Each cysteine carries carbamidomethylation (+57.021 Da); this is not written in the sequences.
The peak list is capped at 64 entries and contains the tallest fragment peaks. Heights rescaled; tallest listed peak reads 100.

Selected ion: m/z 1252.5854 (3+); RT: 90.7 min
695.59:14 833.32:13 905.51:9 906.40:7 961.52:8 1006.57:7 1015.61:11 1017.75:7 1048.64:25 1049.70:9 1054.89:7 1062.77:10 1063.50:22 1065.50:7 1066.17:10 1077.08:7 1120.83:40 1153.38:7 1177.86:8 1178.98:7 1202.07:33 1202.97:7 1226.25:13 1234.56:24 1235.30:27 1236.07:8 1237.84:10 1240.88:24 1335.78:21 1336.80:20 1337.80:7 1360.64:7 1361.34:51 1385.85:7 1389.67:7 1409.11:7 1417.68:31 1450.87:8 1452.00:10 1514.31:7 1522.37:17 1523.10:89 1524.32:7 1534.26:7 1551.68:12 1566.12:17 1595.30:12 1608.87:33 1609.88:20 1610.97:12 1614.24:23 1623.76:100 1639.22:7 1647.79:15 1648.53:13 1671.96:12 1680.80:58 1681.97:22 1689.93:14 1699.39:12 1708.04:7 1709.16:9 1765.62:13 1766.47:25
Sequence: none found
Neutral mass: 3754.734 Da

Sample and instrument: Organism of origin: Mus musculus. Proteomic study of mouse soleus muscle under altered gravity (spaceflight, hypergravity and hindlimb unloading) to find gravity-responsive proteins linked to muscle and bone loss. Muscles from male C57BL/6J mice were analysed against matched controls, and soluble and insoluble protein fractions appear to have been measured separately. Protein cleavage by trypsin. The instrument was LTQ Orbitrap Elite, and the fragmentation method was CID. Fragments were measured at unit resolution, so match them within 0.5 m/z.